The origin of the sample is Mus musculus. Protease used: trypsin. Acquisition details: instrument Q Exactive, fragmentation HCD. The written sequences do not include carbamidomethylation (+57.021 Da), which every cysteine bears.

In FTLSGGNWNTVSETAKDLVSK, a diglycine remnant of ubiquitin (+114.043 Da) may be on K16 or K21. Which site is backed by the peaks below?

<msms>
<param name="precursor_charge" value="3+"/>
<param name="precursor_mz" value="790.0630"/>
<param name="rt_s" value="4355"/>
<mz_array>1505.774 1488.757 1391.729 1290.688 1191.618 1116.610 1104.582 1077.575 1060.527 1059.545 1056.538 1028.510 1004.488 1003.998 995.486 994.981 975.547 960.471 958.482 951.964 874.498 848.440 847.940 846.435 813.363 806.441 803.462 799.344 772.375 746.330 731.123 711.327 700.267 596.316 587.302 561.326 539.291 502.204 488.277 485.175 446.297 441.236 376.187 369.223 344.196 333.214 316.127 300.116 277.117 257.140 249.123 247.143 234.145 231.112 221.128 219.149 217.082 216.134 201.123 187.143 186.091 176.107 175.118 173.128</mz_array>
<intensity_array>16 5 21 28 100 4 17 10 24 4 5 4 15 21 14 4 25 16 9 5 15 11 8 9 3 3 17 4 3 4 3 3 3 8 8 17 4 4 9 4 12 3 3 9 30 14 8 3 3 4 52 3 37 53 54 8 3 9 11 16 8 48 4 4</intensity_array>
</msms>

The ions y2 at 234.145, y3 at 333.214 and y5 at 561.326 fit K16 and not K21. Modification site K16, peptide FTLSGGNWNTVSETAK(gg)DLVSK.

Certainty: almost certain, 99%
Matched peaks: int(LS-CO) = 173.128, int(LS) = 201.123, y2-H2O = 216.134, int(SE) = 217.082, a2 = 221.128, b2-H2O = 231.112, y2 = 234.145, b2 = 249.123, int(SGGN) = 316.127, y3 = 333.214, b3-H2O = 344.196, y4 = 446.297, y8++ = 488.277, y5 = 561.326, y10-H2O++ = 587.302, y10++ = 596.316, y6 = 803.462, y14++ = 846.435, y7 = 874.498, y17-NH3++ = 951.964, y17++ = 960.471, y8 = 975.547, y18-H2O++ = 994.981, y18-NH3++ = 995.486, y18++ = 1003.998, y19++ = 1060.527, y9 = 1104.582, y10 = 1191.618, y11 = 1290.688, y12 = 1391.729, y13-NH3 = 1488.757, y13 = 1505.774